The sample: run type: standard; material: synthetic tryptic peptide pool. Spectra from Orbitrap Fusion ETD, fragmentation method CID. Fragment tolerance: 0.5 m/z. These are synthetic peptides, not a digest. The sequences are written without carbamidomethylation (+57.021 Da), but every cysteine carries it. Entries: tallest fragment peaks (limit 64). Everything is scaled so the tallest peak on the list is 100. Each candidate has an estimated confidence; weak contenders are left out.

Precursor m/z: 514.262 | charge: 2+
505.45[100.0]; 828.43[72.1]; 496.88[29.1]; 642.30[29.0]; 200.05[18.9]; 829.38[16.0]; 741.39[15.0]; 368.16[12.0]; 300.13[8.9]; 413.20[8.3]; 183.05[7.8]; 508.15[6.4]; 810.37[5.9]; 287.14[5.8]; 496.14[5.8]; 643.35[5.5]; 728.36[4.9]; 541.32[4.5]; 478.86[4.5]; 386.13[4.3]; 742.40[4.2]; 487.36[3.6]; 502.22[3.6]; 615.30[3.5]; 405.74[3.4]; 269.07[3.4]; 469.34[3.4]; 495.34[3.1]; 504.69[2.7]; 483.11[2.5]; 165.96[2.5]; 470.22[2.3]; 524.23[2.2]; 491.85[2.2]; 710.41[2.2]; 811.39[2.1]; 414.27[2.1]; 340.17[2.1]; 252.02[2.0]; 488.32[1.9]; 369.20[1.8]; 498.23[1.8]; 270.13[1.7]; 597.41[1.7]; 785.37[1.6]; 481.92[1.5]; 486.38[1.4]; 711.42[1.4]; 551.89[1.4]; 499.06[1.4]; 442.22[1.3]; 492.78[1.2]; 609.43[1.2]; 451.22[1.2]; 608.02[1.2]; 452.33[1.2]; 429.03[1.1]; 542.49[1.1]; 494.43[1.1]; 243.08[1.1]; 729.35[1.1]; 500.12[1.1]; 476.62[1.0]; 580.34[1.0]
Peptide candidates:
  AQSVTQLGSH [firm]
PTMs: none
Formula: C42H70N14O16
Theoretical neutral mass: 1026.5094 Da
Bonds covered: 7 of 9
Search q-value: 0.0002
Measured neutral mass: 1026.509 Da
Termini: one end was not made by the enzyme
Assigned peaks:
* 183.05 = b2-17
* 200.05 = b2
* 269.07 = b3-18
* 287.14 = b3
* 300.13 = y3
* 368.16 = b4-18
* 386.13 = b4
* 413.20 = y4
* 414.27 = y4 iso1
* 469.34 = b5-18
* 478.86 = y9^2+
* 487.36 = b5
* 505.45 = prec-18^2+
* 524.23 = y5-17
* 541.32 = y5
* 542.49 = y5 iso1
* 615.30 = b6
* 642.30 = y6
* 643.35 = y6 iso1
* 710.41 = b7-18
* 728.36 = b7
* 729.35 = b7 iso1
* 741.39 = y7
* 742.40 = y7 iso1
* 810.37 = y8-18
* 828.43 = y8
* 829.38 = y8 iso1